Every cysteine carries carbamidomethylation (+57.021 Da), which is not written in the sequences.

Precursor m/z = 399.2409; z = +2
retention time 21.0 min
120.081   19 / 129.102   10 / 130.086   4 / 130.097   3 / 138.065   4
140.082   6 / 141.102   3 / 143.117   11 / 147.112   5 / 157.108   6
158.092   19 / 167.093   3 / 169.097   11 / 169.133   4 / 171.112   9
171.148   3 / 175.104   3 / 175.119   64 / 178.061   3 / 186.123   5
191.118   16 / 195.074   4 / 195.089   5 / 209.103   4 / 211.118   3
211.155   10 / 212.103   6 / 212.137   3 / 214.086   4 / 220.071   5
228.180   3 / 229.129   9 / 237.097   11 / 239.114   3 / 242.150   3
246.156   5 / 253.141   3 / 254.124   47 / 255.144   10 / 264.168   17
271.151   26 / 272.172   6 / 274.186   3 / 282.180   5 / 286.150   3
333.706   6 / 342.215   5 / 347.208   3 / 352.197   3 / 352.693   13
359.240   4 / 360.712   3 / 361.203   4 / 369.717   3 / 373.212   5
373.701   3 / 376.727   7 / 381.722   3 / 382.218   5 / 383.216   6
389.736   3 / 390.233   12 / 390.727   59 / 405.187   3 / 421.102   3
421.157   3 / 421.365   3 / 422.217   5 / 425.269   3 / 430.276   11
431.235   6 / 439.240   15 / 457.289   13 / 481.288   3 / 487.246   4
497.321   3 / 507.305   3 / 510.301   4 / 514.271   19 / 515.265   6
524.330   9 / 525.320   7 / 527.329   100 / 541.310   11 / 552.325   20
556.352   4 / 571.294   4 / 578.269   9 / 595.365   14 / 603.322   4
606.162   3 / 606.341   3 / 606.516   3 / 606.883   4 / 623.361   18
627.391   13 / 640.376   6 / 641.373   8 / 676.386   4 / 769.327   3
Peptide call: NRPAIAR
Certainty: almost certain, 99%
Modified residues: none
Formula: C33H60N14O9
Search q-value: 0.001
Protein: THO complex subunit 4 (ALYREF, Q86V81)
Location: 57-63
Protein's organism: Homo sapiens
Order not shown by the fragments: none
Annotated peaks: 527.329 = y5; 175.119 = y1; 390.727 = parent-NH3^2; 254.124 = b2-NH3; 271.151 = b2; 552.325 = b5; 158.092 = y1-NH3; 623.361 = b6; 264.168 = y5^2; 439.240 = b4; 595.365 = a6; 390.233 = parent-H2O^2; 169.097 = internal PA; 430.276 = y4; 524.330 = a5; 229.129 = y2-NH3; 157.108 = y1-H2O; 333.706 = y6-NH3^2; 342.215 = y6^2; 282.180 = internal PAI; 246.156 = y2; 422.217 = b4-NH3; 359.240 = y3; 510.301 = y5-NH3; 141.102 = internal PA-CO; 606.341 = b6-NH3; 253.141 = b2-H2O; 211.118 = b4-H2O^2

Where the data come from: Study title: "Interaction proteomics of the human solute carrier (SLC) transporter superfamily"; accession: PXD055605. Organism: Homo sapiens. Conditions of this sample: strain: HEK 293 Jump In T-REx; material: cells; genotype: overexpression of strep-HA-tagged SLC15A3; treatment: doxycycline induction; dose: 1 µg/mL doxycycline; time: 24 h induction; medium: high-glucose DMEM with 10% FBS; extract: StrepTactin affinity purification. The digest was prepared with trypsin. Measured on Q Exactive (HCD).